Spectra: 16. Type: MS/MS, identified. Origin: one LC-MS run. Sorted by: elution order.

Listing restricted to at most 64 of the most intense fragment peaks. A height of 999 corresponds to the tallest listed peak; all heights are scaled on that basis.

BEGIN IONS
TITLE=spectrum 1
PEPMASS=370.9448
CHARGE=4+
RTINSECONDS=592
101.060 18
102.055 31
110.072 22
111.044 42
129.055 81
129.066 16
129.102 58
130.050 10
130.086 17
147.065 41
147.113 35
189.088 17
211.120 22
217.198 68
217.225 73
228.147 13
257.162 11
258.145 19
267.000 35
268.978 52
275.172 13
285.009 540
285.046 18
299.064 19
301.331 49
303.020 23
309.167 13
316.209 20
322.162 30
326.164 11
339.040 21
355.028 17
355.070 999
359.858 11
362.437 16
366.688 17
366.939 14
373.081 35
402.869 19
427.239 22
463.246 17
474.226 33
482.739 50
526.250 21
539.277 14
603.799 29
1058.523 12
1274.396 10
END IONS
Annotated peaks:
ion	m/z
y1	147.113
y2	275.172
y7(2+)	463.246
y7(3+)	309.167
b2	228.147
b4	427.239
b8(2+)	482.739
b8(3+)	322.162
b9(2+)	539.277
b9(3+)	359.858
b10(2+)	603.799
b10(3+)	402.869
y1-18	129.102
y1-17	130.086
y2-18	257.162
y2-17	258.145
b2-17	211.120
b8-17(2+)	474.226
precursor-17(4+)	366.688
immonium E	102.055
immonium H	110.072
precursor-17(4+) M+1	366.939
Ranking: {"ARAQEHRDLEQK": "90%"}
Modifications: none | Chemical formula: C60H101N23O21 | Cleavages seen: 7 of 11 | Source protein: Microtubule-associated protein 1A (Map1a, Q9QYR6) | Position in protein: 1451-1462 | Order taken from the database: A1-R2, A3-Q4, H6-D8

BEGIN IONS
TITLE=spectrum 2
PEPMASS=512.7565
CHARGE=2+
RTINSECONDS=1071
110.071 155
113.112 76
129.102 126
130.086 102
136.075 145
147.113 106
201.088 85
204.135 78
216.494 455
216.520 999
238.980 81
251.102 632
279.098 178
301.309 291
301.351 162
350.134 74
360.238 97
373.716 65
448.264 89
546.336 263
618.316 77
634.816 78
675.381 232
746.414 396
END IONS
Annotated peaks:
ion	m/z
y1	147.113
y3	360.238
y5	546.336
y6	675.381
y7	746.414
y7(2+)	373.716
b2	279.098
b3	350.134
y1-18	129.102
y1-17	130.086
a2	251.102
int AE	201.088
immonium Y	136.075
Ranking: {"DYAESVGRK": "99%"}
Modifications: none | Chemical formula: C43H69N13O16 | Cleavages seen: 5 of 8 | Source protein: Nuclear receptor coactivator 5 (Ncoa5, Q91W39) | Position in protein: 211-219 | Order taken from the database: D1-Y2, S5-V6, G7-R8

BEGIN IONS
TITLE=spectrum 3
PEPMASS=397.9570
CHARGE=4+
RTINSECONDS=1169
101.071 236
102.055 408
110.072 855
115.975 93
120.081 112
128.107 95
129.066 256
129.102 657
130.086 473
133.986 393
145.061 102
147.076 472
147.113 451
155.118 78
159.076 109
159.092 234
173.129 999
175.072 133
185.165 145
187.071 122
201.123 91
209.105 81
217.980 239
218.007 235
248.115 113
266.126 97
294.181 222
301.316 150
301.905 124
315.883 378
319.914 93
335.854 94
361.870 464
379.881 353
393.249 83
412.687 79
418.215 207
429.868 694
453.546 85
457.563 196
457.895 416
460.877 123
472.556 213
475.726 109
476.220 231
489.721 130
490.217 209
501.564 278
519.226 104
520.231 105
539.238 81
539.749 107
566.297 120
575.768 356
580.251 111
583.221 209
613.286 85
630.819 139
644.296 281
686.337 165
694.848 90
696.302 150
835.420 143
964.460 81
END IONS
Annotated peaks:
ion	m/z
y1	147.113
y2	294.181
y3	393.249
y9(2+)	566.297
y10(2+)	630.819
y11(2+)	694.848
b2	201.123
y1-18	129.102
y1-17	130.086
y11-17(2+)	686.337
a2	173.129
immonium Q	101.071
immonium E	102.055
immonium H	110.072
immonium F	120.081
Ranking: {"TVQEERTQSHVFK": "99%"}
Modifications: none | Chemical formula: C68H109N21O23 | Cleavages seen: 6 of 12 | Source protein: Calcium-binding and coiled-coil domain-containing protein 1 (Calcoco1, Q8CGU1) | Position in protein: 439-451 | Order taken from the database: T1-V2, E5-H10

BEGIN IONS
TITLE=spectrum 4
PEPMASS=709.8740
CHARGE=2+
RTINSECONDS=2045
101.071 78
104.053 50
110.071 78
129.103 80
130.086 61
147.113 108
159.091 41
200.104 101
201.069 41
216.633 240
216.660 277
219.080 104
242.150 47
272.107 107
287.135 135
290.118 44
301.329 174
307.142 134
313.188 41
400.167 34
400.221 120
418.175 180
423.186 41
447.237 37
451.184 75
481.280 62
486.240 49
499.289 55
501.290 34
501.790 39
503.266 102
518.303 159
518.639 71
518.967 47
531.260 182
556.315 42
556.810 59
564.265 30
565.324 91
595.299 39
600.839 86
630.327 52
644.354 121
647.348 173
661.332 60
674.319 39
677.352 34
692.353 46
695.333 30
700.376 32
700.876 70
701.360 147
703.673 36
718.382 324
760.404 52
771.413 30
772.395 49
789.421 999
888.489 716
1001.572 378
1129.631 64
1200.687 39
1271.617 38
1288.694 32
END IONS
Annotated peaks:
ion	m/z
y1	147.113
y4	518.303
y5	647.348
y6	718.382
y7	789.421
y8	888.489
y9	1001.572
y9(2+)	501.290
y10	1129.631
y10(2+)	565.324
y11(2+)	600.839
y12(2+)	644.354
b2	219.080
b3	290.118
b4	418.175
b5	531.260
b6	630.327
b7	701.360
b8	772.395
y1-18	129.103
y1-17	130.086
y6-18	700.376
y7-18	771.413
y10-18(2+)	556.315
y10-17(2+)	556.810
b2-18	201.069
b3-18	272.107
b4-18	400.167
a5	503.266
precursor-18(2+)	700.876
int AQ	200.104
int QL	242.150
int SAQ	287.135
int AQL	313.188
int SAQL	400.221
immonium Q	101.071
immonium M	104.053
y9(2+) M+1	501.790
Ranking: {"MSAQLVAAESRQK": "99%"}
Modifications: none | Chemical formula: C58H103N19O20S | Cleavages seen: 10 of 12 | Source protein: Cortactin-binding protein 2 (Cttnbp2, B9EJA2) | Position in protein: 124-136 | Order taken from the database: S10-Q12

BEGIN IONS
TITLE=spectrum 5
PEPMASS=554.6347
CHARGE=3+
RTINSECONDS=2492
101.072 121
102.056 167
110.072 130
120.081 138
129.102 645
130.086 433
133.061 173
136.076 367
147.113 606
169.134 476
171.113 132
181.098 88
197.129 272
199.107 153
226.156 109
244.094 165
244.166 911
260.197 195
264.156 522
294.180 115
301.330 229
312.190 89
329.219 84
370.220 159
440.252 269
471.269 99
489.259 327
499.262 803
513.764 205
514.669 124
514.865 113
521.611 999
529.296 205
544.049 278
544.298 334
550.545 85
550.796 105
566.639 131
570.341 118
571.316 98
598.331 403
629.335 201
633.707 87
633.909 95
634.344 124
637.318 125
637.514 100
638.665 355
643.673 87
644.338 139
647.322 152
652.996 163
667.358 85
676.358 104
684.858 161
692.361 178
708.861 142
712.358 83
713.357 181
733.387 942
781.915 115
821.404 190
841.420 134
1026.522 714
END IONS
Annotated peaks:
ion	m/z
y1	147.113
y9	1026.522
y9(2+)	513.764
y12(2+)	684.858
y13(2+)	733.387
y13(3+)	489.259
y14(2+)	781.915
y14(3+)	521.611
b2	197.129
b3	294.180
y1-18	129.102
y1-17	130.086
a2	169.134
int PTL	312.190
int PTLQ	440.252
immonium Q	101.072
immonium E	102.056
Ranking: {"VPPTLQPPEREAAEK": "90%"}
Modifications: none | Chemical formula: C73H120N20O24 | Cleavages seen: 5 of 14 | Source protein: Voltage-dependent N-type calcium channel subunit alpha-1B (Cacna1b, O55017) | Position in protein: 981-995 | Order taken from the database: T4-Q6, P7-E14

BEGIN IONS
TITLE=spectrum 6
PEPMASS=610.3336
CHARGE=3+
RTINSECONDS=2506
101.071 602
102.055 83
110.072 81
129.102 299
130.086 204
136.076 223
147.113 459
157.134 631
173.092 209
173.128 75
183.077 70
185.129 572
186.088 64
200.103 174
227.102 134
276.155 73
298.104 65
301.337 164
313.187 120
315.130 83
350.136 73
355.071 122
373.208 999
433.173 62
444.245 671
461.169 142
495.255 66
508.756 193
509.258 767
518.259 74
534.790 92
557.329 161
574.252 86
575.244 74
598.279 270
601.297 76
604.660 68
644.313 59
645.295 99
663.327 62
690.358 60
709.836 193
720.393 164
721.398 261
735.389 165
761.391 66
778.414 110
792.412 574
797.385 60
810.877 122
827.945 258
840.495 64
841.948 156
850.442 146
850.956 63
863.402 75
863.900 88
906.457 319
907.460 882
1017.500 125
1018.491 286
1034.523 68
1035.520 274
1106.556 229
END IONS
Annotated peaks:
ion	m/z
y1	147.113
y8(2+)	495.255
b7	840.495
b12(2+)	735.389
b13(2+)	792.412
b14(2+)	841.948
y1-18	129.102
y1-17	130.086
a2	173.128
precursor-17(3+)	604.660
immonium Q	101.071
immonium E	102.055
Ranking: {"SLRLQLESEREQNVK": "90%"}
Modifications: none | Chemical formula: C76H133N25O27 | Cleavages seen: 4 of 14 | Source protein: Transport and Golgi organization protein 1 homolog (Mia3, Q8BI84) | Position in protein: 1312-1326 | Order taken from the database: S1-E7, S8-Q12

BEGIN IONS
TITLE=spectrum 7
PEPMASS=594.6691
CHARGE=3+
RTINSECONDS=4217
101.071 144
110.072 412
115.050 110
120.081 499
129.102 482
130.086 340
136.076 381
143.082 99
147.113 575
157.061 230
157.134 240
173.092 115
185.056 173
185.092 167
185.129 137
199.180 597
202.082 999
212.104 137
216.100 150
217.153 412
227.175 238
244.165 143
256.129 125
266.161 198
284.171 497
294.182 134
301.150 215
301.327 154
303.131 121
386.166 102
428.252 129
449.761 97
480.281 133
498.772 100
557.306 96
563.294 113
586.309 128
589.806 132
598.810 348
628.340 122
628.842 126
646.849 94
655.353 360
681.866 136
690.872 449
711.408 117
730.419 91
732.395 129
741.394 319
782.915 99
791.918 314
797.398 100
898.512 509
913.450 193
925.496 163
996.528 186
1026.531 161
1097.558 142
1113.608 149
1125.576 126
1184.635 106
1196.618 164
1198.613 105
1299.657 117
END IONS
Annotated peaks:
ion	m/z
y1	147.113
y2	294.182
y4	480.281
y6	730.419
y8	898.512
y8(2+)	449.761
y10	1113.608
y10(2+)	557.306
y11	1184.635
y12(2+)	628.340
b2	227.175
b4	428.252
y1-18	129.102
y1-17	130.086
b12-18(2+)	586.309
a2	199.180
int SNV	301.150
immonium Q	101.071
immonium H	110.072
immonium F	120.081
y12(2+) M+1	628.842
Ranking: {"ILSNVAASQPAHISVFK": "99%"}
Modifications: none | Chemical formula: C81H132N22O23 | Cleavages seen: 10 of 16 | Source protein: Serine/threonine-protein kinase WNK3 (Wnk3, Q80XP9) | Position in protein: 1154-1170 | Order taken from the database: S3-N4, S8-Q9, P10-A11, H12-I13, S14-V15

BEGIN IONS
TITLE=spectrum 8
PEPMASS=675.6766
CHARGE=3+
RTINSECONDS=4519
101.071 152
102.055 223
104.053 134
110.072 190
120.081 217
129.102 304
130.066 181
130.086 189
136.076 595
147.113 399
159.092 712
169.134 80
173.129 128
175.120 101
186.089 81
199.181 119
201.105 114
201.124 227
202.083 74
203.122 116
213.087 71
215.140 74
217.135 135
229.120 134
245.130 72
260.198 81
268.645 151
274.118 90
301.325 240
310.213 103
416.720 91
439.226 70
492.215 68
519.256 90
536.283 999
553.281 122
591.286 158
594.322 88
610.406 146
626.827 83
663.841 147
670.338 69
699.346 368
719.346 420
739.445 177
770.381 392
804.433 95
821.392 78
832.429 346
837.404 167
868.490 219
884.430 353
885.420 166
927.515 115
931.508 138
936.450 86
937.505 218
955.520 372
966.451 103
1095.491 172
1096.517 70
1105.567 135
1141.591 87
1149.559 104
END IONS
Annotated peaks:
ion	m/z
y1	175.120
y3	439.226
y4	536.283
y4(2+)	268.645
y5	699.346
y6	770.381
y7	884.430
y14(2+)	885.420
b6	610.406
b7	739.445
b8	868.490
b9	955.520
b10	1141.591
b12(2+)	663.841
y4-17	519.256
b9-18	937.505
int NA	186.089
int VE-28	201.124
int VE	229.120
int SW	274.118
immonium E	102.055
immonium Y	136.076
immonium W	159.092
Ranking: {"AALRVVEESWNAYPYTR": "99%"}
Modifications: none | Chemical formula: C92H137N25O27 | Cleavages seen: 11 of 16 | Source protein: Membrane-associated phosphatidylinositol transfer protein 2 (Pitpnm2, Q6ZPQ6) | Position in protein: 80-96 | Order taken from the database: A1-L3, R4-V6, Y15-T16

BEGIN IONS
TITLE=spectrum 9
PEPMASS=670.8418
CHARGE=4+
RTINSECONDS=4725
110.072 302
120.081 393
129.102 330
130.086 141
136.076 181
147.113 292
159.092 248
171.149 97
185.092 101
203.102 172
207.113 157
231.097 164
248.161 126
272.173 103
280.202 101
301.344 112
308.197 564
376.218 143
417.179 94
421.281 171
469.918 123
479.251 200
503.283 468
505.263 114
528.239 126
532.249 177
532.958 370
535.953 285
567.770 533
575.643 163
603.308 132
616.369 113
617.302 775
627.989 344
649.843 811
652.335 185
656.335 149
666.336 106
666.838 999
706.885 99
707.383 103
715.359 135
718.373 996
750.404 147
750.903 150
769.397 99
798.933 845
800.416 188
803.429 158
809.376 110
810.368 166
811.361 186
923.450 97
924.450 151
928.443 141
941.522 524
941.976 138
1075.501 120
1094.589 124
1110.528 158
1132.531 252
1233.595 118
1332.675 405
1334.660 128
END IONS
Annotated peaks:
ion	m/z
y1	147.113
y4	376.218
y5	505.263
y6	652.335
y8	928.443
y9	1075.501
y10	1132.531
b12(2+)	649.843
b13(2+)	718.373
b13(3+)	479.251
b15(2+)	803.429
b15(3+)	535.953
b17(3+)	627.989
y1-18	129.102
y1-17	130.086
a2	171.149
precursor-18(4+)	666.336
immonium H	110.072
immonium F	120.081
Ranking: {"VVSSERGRQLADHLGFEFFEASAK": "90%"}
Modifications: none | Chemical formula: C119H182N34O37 | Cleavages seen: 10 of 23 | Source protein: Ras-related protein Rab-3A (Rab3a, P63011) | Position in protein: 144-167 | Order taken from the database: V1-D12, A21-A23

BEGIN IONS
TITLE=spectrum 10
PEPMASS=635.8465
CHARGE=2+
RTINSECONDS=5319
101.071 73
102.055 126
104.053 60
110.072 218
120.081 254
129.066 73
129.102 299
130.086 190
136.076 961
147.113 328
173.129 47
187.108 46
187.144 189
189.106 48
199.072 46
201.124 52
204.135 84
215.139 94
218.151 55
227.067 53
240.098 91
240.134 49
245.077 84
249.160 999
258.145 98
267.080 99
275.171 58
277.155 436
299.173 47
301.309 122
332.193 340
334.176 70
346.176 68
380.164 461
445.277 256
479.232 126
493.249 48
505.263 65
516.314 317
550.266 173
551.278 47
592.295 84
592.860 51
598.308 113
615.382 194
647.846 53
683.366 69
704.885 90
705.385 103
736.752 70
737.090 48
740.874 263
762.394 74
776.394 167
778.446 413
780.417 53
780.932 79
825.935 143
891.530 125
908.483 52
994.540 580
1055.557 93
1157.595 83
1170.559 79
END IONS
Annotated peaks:
ion	m/z
y1	147.113
y2	275.171
y3	332.193
y4	445.277
y5	516.314
y6	615.382
y7	778.446
y8	891.530
y9	994.540
y10	1157.595
b2	277.155
b3	380.164
b4	493.249
y1-18	129.102
y1-17	130.086
y2-17	258.145
a2	249.160
int YC	267.080
int IGQ	299.173
int YVA	334.176
int CIYV	479.232
immonium Q	101.071
immonium Y	136.076
Ranking: {"LYCIYVAIGQK": "99%"}
Modifications: none | Chemical formula: C60H95N13O15S | Cleavages seen: 10 of 10 | Source protein: ATP synthase F(1) complex subunit alpha, mitochondrial (Atp5f1a, Q03265) | Position in protein: 242-252 | Order taken from the database: none

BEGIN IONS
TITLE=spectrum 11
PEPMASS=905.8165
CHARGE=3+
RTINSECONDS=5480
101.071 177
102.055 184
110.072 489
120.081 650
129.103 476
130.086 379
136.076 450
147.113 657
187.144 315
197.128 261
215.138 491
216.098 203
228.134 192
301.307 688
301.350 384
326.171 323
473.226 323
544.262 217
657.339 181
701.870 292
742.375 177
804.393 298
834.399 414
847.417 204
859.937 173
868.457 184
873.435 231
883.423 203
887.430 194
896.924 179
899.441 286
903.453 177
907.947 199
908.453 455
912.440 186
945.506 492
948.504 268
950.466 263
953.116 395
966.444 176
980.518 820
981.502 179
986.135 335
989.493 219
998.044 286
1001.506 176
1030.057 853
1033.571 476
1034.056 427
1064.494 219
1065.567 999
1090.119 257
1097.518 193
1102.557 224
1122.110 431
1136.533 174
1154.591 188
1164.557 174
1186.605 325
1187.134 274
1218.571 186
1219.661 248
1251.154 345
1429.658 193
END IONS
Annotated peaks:
ion	m/z
y1	147.113
y8	1064.494
y16(2+)	980.518
y17(2+)	1030.057
y18(2+)	1065.567
y19(2+)	1122.110
y21(2+)	1251.154
b2	215.138
b4	473.226
b6	657.339
y1-18	129.103
y1-17	130.086
y18-64(2+)	1033.571
y19-64(2+)	1090.119
b2-18	197.128
b3-18	326.171
a2	187.144
immonium Q	101.071
immonium E	102.055
Ranking: {"LTEELAVANNRIITLQEEM[Oxidation]ERVK": "90%"}
Modifications: oxidation on M19 | Chemical formula: C115H199N33O40S | Cleavages seen: 7 of 22 | Source protein: Protein RUFY3 (Rufy3, Q9D394) | Position in protein: 295-317 | Order taken from the database: L1-T2, A8-L15, Q16-V22

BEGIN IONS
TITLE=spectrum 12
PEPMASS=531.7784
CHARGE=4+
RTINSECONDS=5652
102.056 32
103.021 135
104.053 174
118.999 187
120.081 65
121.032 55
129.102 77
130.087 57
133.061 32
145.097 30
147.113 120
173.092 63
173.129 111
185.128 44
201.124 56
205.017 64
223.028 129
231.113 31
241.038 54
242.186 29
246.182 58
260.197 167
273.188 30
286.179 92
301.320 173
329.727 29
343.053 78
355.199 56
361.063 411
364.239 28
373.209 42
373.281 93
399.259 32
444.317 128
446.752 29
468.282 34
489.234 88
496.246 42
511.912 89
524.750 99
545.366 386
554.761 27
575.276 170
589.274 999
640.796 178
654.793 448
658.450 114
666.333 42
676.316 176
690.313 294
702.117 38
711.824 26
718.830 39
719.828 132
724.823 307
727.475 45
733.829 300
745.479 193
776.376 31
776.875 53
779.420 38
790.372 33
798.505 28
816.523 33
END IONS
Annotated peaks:
ion	m/z
y1	147.113
y2	260.197
y3	373.281
y4	444.317
y5	545.366
y5(2+)	273.188
y6	658.450
y6(2+)	329.727
y7	745.479
y8	816.523
b8(2+)	496.246
b9(2+)	524.750
b10(2+)	589.274
b11(2+)	654.793
b12(2+)	690.313
b13(2+)	733.829
b14(2+)	790.372
y1-18	129.102
y1-17	130.087
y2-18	242.186
y7-18	727.475
y7-18(2+)	364.239
y8-18	798.505
b13-18(2+)	724.823
a2	173.092
int SL-28	173.129
int AI	185.128
int SL	201.124
int ASLT	373.209
int LTAI	399.259
immonium E	102.056
immonium M	104.053
immonium F	120.081
Ranking: {"AEARRMFEGEMASLTAILK": "99%"}
Modifications: none | Chemical formula: C91H154N26O28S2 | Cleavages seen: 11 of 18 | Source protein: Ketosamine-3-kinase (Fn3krp, Q8K274) | Position in protein: 46-64 | Order taken from the database: A1-E8

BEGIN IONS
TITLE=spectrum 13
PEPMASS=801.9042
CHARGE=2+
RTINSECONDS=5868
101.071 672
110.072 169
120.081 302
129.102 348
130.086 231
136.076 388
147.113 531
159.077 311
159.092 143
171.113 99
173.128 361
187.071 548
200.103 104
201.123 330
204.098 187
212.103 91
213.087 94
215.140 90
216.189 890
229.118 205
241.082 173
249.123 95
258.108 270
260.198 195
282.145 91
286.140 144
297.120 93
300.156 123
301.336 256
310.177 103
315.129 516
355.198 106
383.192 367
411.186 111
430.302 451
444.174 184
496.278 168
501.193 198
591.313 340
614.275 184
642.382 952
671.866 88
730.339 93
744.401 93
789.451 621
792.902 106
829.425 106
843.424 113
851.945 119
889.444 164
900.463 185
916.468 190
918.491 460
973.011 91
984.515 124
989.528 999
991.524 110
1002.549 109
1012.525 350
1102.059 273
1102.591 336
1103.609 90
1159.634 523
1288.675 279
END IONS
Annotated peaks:
ion	m/z
y1	147.113
y2	260.198
y4	430.302
y6	642.382
y7	789.451
y8	918.491
y9	989.528
y11	1159.634
y12	1288.675
b2	187.071
b3	315.129
b4	444.174
b5	501.193
b6	614.275
y1-18	129.102
y1-17	130.086
b3-18	297.120
a2	159.077
precursor-18(2+)	792.902
int GL	171.113
int AQ	200.103
int PD	213.087
int QE	258.108
int EGL-18	282.145
int DGL	286.140
int EGL	300.156
int PDGL	383.192
int PDGLI	496.278
immonium Q	101.071
immonium F	120.081
Ranking: {"DAQEGLAEFPDGLIK": "99%"}
Modifications: none | Chemical formula: C71H111N17O25 | Cleavages seen: 11 of 14 | Source protein: Rho guanine nucleotide exchange factor TIAM2 (Tiam2, Q6ZPF3) | Position in protein: 1570-1584 | Order taken from the database: D1-A2, P10-D11, G12-L13

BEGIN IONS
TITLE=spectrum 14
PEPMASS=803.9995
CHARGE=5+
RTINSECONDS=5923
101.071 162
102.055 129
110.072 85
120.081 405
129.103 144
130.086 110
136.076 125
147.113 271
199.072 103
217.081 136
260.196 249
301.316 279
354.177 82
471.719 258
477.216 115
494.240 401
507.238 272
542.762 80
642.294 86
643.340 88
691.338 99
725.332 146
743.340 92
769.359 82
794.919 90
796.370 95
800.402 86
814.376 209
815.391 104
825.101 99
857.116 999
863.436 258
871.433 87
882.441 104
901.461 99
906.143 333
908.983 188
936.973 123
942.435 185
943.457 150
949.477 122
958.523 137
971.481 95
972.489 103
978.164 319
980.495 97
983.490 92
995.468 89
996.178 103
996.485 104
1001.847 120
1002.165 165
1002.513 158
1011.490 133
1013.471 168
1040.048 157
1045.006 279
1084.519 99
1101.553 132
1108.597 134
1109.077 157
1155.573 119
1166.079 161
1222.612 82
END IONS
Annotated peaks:
ion	m/z
y1	147.113
y2	260.196
y18(2+)	908.983
y19(2+)	958.523
y20(2+)	1040.048
y21(2+)	1108.597
y25(3+)	857.116
y26(3+)	906.143
y28(3+)	978.164
y29(3+)	1001.847
b6	743.340
b7	814.376
b8	942.435
b8(2+)	471.719
b9	1013.471
b9(2+)	507.238
b10	1084.519
b10(2+)	542.762
y1-18	129.103
y1-17	130.086
y6-18	643.340
b6-18	725.332
b7-18	796.370
b9-18	995.468
a1	102.055
precursor-18(5+)	800.402
int SE-18	199.072
int SE	217.081
int PGAQ	354.177
immonium Q	101.071
immonium H	110.072
immonium F	120.081
immonium Y	136.076
Ranking: {"ETFHDIAQAASEFPGAQHYVGGNAALIGQRFAANTDLK": "90%"}
Modifications: none | Chemical formula: C178H267N51O56 | Cleavages seen: 13 of 37 | Source protein: ADP-dependent glucokinase (Adpgk, Q8VDL4) | Position in protein: 137-174 | Order taken from the database: E1-I6, S11-E12, P14-Q17, G21-D36

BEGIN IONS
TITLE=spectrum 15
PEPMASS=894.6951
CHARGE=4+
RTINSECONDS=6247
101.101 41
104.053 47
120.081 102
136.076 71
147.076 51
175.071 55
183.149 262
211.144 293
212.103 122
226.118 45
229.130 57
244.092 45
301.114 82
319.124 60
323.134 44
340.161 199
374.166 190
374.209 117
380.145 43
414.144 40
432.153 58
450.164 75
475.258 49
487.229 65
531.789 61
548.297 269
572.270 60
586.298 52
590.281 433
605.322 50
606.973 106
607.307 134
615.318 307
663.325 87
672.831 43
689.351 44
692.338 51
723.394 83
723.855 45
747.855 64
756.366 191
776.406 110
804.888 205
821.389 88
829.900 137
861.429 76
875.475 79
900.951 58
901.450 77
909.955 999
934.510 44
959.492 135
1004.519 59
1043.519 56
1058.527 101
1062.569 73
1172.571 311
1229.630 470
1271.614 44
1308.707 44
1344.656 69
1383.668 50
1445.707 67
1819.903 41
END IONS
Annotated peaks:
ion	m/z
y4	548.297
y5	663.325
y6	776.406
y7	875.475
y8	1004.519
y10	1229.630
y10(2+)	615.318
y11	1344.656
y11(2+)	672.831
y12	1445.707
y13(2+)	804.888
y14(2+)	861.429
y15(2+)	909.955
y15(3+)	606.973
y16(2+)	959.492
b2	175.071
b4	319.124
b5	450.164
b10	1058.527
b11	1172.571
b13	1383.668
b13(2+)	692.338
b14(2+)	756.366
b15(2+)	829.900
y15-18(2+)	900.951
y15-17(2+)	901.450
b3-18	244.092
b4-18	301.114
b5-18	432.153
b14-17(2+)	747.855
b15-17(2+)	821.389
a2	147.076
int PI-28	183.149
int PI	211.144
int NP	212.103
int PQ	226.118
int PNQ	340.161
int PLY	374.209
int YTD	380.145
int PLYT	475.258
int PNQF	487.229
int PNQFV	586.298
int PLYTD	590.281
immonium M	104.053
immonium F	120.081
immonium Y	136.076
y15(3+) M+1	607.307
Ranking: {"SSSGMPIRIENPNQFVPLYTDPQEVLDMRNK": "99%"}
Modifications: none | Chemical formula: C155H247N43O50S2 | Cleavages seen: 19 of 30 | Source protein: Beta-adducin (Add2, Q9QYB8) | Position in protein: 471-501 | Order taken from the database: S3-G4, P6-E10, P12-N13, P22-Q23, M28-K31

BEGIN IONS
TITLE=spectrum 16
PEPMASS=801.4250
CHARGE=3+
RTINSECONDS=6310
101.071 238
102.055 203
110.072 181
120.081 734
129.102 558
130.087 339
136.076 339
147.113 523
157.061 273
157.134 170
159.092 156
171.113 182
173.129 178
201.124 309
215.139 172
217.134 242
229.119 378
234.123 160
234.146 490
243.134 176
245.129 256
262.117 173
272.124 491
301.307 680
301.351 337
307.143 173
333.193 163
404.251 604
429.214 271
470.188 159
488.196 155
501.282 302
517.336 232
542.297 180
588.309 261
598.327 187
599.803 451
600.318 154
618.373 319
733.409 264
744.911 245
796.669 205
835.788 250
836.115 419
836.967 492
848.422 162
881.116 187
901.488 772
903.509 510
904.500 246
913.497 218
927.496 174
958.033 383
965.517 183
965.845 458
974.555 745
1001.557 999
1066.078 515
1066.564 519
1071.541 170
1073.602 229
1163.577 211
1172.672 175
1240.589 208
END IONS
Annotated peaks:
ion	m/z
y1	147.113
y2	234.146
y4	404.251
y5	517.336
y6	618.373
y7	733.409
y9	903.509
y10	974.555
y11	1073.602
y14(2+)	744.911
y16(2+)	836.967
y17(2+)	901.488
y18(2+)	958.033
y19(2+)	1001.557
y20(2+)	1066.078
b3	272.124
b5	488.196
b11(2+)	599.803
y1-18	129.102
y1-17	130.087
b5-18	470.188
int VA	171.113
int SI-28	173.129
int SI	201.124
int TI	215.139
int VE	229.119
int IE	243.134
immonium Q	101.071
immonium E	102.055
Ranking: {"GDVESIEAIQRMVAGLDTIGLSK": "99%"}
Modifications: none | Chemical formula: C102H176N28O36S | Cleavages seen: 16 of 22 | Source protein: Leucine-rich PPR motif-containing protein, mitochondrial (Lrpprc, Q6PB66) | Position in protein: 1152-1174 | Order taken from the database: G1-V3, A8-I9, Q10-R11, G15-L16, G20-L21

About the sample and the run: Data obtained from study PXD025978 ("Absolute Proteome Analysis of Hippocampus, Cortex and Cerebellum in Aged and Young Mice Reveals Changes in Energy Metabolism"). Biological source: Mus musculus. The sample: strain: C57BL/10J; extract: SDS lysate, MED FASP LysC and trypsin digest. Cleavage enzyme: trypsin. Acquisition: HCD on Q Exactive HF.